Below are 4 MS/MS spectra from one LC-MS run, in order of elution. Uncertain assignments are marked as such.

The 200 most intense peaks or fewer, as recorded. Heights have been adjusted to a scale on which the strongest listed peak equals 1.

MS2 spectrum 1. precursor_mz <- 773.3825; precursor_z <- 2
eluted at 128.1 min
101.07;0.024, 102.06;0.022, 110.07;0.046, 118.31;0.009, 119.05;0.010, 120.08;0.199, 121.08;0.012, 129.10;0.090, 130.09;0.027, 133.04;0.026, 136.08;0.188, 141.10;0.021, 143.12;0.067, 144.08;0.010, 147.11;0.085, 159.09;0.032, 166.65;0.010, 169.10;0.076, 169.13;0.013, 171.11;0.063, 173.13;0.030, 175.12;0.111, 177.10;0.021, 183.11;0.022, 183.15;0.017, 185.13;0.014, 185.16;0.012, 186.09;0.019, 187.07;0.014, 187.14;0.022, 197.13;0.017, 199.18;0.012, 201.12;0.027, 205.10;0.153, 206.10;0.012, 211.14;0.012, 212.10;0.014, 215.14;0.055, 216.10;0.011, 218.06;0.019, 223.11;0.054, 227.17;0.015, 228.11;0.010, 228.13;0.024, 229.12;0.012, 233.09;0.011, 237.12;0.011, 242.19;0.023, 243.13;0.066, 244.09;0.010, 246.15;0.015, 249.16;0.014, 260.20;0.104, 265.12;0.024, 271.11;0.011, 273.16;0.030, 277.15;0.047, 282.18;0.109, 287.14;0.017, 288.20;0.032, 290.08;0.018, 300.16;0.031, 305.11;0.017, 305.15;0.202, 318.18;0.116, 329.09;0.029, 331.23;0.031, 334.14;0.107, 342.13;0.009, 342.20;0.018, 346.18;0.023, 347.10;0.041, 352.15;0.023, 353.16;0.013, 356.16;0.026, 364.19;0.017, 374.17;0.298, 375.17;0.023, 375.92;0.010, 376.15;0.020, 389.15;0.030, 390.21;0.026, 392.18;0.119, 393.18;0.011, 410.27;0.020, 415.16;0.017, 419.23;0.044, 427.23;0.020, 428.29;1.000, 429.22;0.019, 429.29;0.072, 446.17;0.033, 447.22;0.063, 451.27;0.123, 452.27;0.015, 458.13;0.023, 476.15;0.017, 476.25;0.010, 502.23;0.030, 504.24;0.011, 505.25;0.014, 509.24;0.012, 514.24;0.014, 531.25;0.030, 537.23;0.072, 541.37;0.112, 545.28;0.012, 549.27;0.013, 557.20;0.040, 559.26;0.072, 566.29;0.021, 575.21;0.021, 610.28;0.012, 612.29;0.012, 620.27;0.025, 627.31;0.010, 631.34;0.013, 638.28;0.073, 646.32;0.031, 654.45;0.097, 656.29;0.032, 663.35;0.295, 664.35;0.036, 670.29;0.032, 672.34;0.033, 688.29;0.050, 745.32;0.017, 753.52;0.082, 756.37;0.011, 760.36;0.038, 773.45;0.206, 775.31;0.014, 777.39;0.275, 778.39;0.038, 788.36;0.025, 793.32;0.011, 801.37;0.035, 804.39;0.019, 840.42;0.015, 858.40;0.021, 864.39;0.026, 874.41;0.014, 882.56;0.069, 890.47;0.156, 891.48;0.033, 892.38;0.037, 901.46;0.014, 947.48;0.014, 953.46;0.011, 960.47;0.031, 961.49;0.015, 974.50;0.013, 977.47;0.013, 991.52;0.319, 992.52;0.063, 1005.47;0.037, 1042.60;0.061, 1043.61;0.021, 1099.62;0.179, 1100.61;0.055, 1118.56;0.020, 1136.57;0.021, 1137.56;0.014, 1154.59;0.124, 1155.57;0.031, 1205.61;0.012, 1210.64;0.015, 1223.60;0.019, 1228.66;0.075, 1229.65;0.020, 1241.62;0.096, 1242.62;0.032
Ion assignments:
m/z 136.08: Y immonium
m/z 175.12: y_1
m/z 277.15: a_2
m/z 287.14: b_2-H2O
m/z 288.20: y_2
m/z 305.15: b_2
m/z 334.14: SYT-H2O internal
m/z 352.15: SYT internal
m/z 364.19: a_3
m/z 374.17: b_3-H2O
m/z 375.17: b_3-H2O+i
m/z 376.15: PDY internal
m/z 392.18: b_3
m/z 393.18: b_3+i
m/z 451.27: y_3
m/z 452.27: y_3+i
m/z 537.23: b_4-H2O
m/z 549.27: y_4-NH3
m/z 566.29: y_4
m/z 638.28: b_5-H2O
m/z 646.32: y_5-NH3
m/z 656.29: b_5
m/z 663.35: y_5
m/z 664.35: y_5+i
m/z 760.36: y_6-NH3
m/z 777.39: y_6
m/z 778.39: y_6+i
m/z 890.47: y_7
m/z 891.48: y_7+i
m/z 974.50: y_8-NH3
m/z 991.52: y_8
m/z 992.52: y_8+i
m/z 1136.57: y_9-H2O
m/z 1137.56: y_9-NH3
m/z 1154.59: y_9
m/z 1223.60: y_10-H2O
m/z 1241.62: y_10
m/z 1242.62: y_10+i
Possible peptides:
1) (fo)-YLSYTLNPDYIR, probability 85%
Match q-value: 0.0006

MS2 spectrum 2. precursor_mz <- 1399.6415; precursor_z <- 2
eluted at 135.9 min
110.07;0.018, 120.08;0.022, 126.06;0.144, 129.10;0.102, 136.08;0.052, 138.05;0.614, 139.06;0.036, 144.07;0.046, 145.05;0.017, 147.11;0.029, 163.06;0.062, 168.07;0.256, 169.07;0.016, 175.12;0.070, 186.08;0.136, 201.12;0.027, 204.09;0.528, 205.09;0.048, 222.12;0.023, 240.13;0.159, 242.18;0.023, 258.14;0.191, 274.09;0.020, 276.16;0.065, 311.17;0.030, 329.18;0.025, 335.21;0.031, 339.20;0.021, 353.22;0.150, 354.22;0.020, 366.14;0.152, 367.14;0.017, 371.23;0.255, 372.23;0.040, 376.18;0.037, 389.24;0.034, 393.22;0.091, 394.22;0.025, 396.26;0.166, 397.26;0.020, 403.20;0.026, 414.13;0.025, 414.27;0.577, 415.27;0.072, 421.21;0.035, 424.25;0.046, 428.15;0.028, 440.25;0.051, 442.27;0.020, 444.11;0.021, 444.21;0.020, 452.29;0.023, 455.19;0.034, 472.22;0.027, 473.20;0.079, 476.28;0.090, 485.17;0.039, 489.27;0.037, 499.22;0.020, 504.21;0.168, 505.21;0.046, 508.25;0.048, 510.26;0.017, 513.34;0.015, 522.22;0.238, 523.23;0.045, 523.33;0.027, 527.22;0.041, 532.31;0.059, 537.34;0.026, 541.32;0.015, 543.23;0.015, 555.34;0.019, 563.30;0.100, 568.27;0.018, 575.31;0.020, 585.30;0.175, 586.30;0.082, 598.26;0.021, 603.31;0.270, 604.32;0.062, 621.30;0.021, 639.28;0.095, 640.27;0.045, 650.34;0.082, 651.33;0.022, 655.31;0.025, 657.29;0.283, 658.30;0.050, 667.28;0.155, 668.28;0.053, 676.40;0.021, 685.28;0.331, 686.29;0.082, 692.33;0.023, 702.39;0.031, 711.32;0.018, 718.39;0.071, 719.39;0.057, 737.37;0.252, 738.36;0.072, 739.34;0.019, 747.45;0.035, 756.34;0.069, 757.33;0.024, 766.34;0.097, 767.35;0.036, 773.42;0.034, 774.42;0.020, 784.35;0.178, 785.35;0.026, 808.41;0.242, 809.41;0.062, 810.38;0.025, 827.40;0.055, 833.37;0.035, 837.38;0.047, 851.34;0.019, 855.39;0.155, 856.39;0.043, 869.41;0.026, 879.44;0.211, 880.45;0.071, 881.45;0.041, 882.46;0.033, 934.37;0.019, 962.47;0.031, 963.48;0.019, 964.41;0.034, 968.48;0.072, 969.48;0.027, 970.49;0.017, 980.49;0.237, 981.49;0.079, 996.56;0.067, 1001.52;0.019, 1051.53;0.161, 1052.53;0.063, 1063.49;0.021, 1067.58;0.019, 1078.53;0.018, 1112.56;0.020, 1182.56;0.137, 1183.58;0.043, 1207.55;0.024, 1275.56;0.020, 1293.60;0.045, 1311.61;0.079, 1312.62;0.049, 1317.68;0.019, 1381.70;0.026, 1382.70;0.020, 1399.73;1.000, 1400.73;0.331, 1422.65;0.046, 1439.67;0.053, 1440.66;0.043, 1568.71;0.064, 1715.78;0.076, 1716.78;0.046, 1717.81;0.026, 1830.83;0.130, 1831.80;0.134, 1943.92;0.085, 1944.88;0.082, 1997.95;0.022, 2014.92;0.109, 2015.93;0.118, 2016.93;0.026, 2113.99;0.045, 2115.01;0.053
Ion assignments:
m/z 120.08: F immonium
m/z 129.10: y_1-H2O
m/z 136.08: Y immonium
m/z 147.11: y_1
m/z 201.12: SL internal
m/z 240.13: b_2-H2O
m/z 242.18: KL internal
m/z 258.14: b_2
m/z 276.16: y_2
m/z 353.22: b_3-H2O
m/z 354.22: b_3-H2O+i
m/z 371.23: b_3
m/z 372.23: b_3+i
m/z 376.18: LDF internal
m/z 389.24: y_3
m/z 414.13: C(triox)YV internal
m/z 428.15: LC(triox)Y internal
m/z 476.28: y_4
m/z 485.17: C(triox)YVA internal
m/z 504.21: b_4-H2O
m/z 505.21: b_4-H2O+i
m/z 522.22: b_4
m/z 523.23: b_4+i
m/z 527.22: LC(triox)YV internal
m/z 563.30: y_5
m/z 650.34: y_6
m/z 657.29: a_5
m/z 658.30: a_5+i
m/z 667.28: b_5-H2O
m/z 668.28: b_5-H2O+i
m/z 685.28: b_5
m/z 686.29: b_5+i
m/z 737.37: y_7
m/z 738.36: y_7+i
m/z 766.34: b_6-H2O
m/z 784.35: b_6
m/z 785.35: b_6+i
m/z 808.41: y_8
m/z 809.41: y_8+i
m/z 827.40: a_7
m/z 837.38: b_7-H2O
m/z 855.39: b_7
m/z 856.39: b_7+i
m/z 879.44: y_9
m/z 880.45: y_9+i
m/z 881.45: y_9+2i
m/z 882.46: y_9+3i
m/z 962.47: y_10-H2O
m/z 963.48: y_10-H2O+i
m/z 968.48: b_8
m/z 969.48: b_8+i
m/z 980.49: y_10
m/z 981.49: y_10+i
m/z 1051.53: y_11
m/z 1052.53: y_11+i
m/z 1182.56: y_12
m/z 1293.60: y_13-H2O
m/z 1311.61: y_13
m/z 1312.62: y_13+i
m/z 1422.65: y_14-NH3
m/z 1439.67: y_14
m/z 1440.66: y_14+i
m/z 1568.71: y_15
m/z 1715.78: y_16
m/z 1716.78: y_16+i
m/z 2014.92: y_19
m/z 2015.93: y_19+i
m/z 2016.93: y_19+2i
m/z 2113.99: y_20
m/z 2115.01: y_20+i
Possible peptides:
1) EKLC(triox)YVALDFEQEMATAASSSSLEK, probability 90%
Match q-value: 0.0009

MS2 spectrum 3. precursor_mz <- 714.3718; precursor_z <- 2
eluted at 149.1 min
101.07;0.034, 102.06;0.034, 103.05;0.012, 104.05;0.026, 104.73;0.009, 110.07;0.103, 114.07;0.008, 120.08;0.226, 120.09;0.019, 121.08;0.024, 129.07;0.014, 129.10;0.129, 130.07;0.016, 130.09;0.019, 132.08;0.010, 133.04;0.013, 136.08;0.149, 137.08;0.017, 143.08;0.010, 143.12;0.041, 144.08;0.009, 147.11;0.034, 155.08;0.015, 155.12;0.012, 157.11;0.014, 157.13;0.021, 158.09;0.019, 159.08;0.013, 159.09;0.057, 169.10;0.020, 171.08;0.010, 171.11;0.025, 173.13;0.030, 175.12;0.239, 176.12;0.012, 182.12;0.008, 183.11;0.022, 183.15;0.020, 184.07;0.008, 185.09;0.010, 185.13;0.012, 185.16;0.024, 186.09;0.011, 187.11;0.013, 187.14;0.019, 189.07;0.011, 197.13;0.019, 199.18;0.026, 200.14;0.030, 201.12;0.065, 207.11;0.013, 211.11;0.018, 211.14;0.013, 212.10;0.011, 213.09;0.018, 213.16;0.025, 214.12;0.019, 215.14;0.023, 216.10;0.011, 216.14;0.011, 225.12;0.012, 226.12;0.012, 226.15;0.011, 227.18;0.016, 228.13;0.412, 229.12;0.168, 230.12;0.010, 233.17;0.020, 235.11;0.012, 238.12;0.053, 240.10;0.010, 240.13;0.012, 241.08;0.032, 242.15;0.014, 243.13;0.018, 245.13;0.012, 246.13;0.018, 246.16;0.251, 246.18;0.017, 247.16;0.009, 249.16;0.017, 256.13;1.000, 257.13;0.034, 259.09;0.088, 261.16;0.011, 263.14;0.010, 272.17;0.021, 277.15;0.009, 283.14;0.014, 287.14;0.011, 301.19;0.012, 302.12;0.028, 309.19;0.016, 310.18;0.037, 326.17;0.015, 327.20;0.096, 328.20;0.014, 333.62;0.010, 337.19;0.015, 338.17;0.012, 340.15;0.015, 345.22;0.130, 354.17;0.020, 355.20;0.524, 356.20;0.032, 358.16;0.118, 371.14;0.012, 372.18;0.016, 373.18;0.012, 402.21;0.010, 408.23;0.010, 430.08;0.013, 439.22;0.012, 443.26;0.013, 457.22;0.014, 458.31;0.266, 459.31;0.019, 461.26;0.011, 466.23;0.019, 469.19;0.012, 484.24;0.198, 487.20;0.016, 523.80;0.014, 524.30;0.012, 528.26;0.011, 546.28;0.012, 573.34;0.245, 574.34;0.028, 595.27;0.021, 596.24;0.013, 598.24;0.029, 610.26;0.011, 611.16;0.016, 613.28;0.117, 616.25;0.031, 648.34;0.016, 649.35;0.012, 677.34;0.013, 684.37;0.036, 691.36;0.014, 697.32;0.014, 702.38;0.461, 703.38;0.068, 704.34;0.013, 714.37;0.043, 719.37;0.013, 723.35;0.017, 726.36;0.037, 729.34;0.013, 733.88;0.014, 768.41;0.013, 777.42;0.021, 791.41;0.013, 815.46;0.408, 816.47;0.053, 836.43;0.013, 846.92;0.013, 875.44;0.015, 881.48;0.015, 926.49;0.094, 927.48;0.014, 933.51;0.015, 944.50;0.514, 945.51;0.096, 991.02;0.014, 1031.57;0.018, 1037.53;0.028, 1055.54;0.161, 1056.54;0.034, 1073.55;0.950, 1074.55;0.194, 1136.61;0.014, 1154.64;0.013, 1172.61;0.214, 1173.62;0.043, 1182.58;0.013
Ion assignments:
m/z 102.06: E immonium
m/z 143.12: VA-CO internal
m/z 157.11: y_1-H2O
m/z 158.09: y_1-NH3
m/z 171.11: VA internal
m/z 175.12: y_1
m/z 176.12: y_1+i
m/z 185.16: IV-CO internal
m/z 201.12: VE-CO internal
m/z 211.11: VE-H2O internal
m/z 213.16: IV internal
m/z 215.14: EI-CO internal
m/z 225.12: EI-H2O internal
m/z 228.13: a_2
m/z 229.12: VE internal
m/z 230.12: VE internal+i
m/z 238.12: b_2-H2O
m/z 241.08: EE-H2O internal
m/z 243.13: EI internal
m/z 246.16: y_2
m/z 247.16: y_2+i
m/z 256.13: b_2
m/z 257.13: b_2+i
m/z 259.09: EE internal
m/z 327.20: a_3
m/z 328.20: y_3-NH3
m/z 337.19: b_3-H2O
m/z 338.17: b_3-NH3
m/z 340.15: VEE-H2O internal
m/z 345.22: y_3
m/z 355.20: b_3
m/z 356.20: b_3+i
m/z 358.16: VEE internal
m/z 458.31: y_4
m/z 459.31: y_4+i
m/z 466.23: b_4-H2O
m/z 484.24: b_4
m/z 487.20: EIED internal
m/z 573.34: y_5
m/z 574.34: y_5+i
m/z 595.27: b_5-H2O
m/z 613.28: b_5
m/z 684.37: y_6-H2O
m/z 702.38: y_6
m/z 703.38: y_6+i
m/z 714.37: parent^2
m/z 726.36: b_6
m/z 815.46: y_7
m/z 816.47: y_7+i
m/z 926.49: y_8-H2O
m/z 927.48: y_8-NH3
m/z 944.50: y_8
m/z 945.51: y_8+i
m/z 1055.54: y_9-H2O
m/z 1056.54: y_9-H2O+i
m/z 1073.55: y_9
m/z 1074.55: y_9+i
m/z 1172.61: y_10
m/z 1173.62: y_10+i
m/z 1182.58: b_10
Possible peptides:
1) (fo)-NIVEEIEDLVAR, probability 90%
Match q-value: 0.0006

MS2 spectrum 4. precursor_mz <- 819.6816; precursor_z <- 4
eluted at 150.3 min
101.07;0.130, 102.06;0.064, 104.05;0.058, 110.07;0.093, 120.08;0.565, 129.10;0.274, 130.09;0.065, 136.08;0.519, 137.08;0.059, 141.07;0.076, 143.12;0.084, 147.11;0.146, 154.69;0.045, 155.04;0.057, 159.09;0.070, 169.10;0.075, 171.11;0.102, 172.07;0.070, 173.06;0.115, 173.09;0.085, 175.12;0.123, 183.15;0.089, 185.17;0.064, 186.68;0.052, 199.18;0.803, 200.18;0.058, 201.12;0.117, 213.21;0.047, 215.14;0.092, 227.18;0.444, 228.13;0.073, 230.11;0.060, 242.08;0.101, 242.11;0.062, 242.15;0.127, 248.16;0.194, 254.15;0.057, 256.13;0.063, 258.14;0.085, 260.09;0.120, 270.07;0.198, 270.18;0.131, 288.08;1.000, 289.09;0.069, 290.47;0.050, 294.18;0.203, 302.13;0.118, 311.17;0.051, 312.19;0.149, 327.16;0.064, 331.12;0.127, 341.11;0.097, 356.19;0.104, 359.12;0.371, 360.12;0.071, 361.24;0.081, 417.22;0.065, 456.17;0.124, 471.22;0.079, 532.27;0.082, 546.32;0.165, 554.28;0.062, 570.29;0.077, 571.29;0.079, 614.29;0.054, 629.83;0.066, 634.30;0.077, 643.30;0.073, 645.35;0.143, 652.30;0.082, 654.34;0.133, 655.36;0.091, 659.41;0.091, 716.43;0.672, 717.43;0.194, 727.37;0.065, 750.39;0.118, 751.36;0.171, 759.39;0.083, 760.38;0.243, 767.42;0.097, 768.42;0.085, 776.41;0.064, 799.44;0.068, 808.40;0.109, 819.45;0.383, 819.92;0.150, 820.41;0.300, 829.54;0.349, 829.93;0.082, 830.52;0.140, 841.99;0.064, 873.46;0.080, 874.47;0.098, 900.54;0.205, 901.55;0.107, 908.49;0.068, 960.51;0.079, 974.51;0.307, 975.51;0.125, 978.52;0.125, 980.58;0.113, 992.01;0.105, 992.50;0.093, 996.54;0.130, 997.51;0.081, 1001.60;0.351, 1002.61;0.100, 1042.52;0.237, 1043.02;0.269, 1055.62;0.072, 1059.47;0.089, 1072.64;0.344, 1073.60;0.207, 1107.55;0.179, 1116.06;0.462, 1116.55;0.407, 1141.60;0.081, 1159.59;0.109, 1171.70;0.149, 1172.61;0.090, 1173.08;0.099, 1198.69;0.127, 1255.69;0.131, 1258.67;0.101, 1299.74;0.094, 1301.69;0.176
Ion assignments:
m/z 102.06: E immonium
m/z 129.10: y_1-H2O
m/z 130.09: y_1-NH3
m/z 136.08: Y immonium
m/z 137.08: Y immonium+i
m/z 147.11: y_1
m/z 155.04: b_2-H2O
m/z 173.06: b_2
m/z 228.13: GAV internal
m/z 230.11: GTA internal
m/z 242.15: AVA internal
m/z 248.16: y_2
m/z 258.14: VSA internal
m/z 260.09: a_3
m/z 270.07: b_3-H2O
m/z 288.08: b_3
m/z 289.09: b_3+i
m/z 294.18: PLT-H2O internal
m/z 312.19: PLT internal
m/z 341.11: b_4-H2O
m/z 359.12: b_4
m/z 360.12: b_4+i
m/z 361.24: y_3
m/z 456.17: b_5
m/z 546.32: y_5
m/z 652.30: b_7-H2O
m/z 654.34: PLTVNE internal
m/z 659.41: y_6
m/z 716.43: y_7
m/z 717.43: y_7+i
m/z 751.36: b_8-H2O
m/z 900.54: y_9
m/z 901.55: y_9+i
m/z 1001.60: y_10
m/z 1055.62: y_11-NH3
m/z 1072.64: y_11
m/z 1107.55: b_11-H2O
m/z 1171.70: y_12
m/z 1299.74: y_14
Possible peptides:
1) (fo)-SGDAPLTVNELGTAYVSATTGAVATALGLNALTK, probability 40%

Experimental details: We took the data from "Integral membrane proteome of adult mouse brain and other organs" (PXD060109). The origin of the sample is Mus musculus. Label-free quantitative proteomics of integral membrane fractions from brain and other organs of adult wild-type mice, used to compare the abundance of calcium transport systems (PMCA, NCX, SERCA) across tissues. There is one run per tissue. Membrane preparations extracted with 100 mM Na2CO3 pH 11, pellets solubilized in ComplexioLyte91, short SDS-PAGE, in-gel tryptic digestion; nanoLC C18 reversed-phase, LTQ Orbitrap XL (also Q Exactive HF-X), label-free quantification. Recorded for this sample: genotype: wild type; material: kidney; extract: integral membrane fraction (carbonate-extracted); time: adult. Proteolysis: trypsin.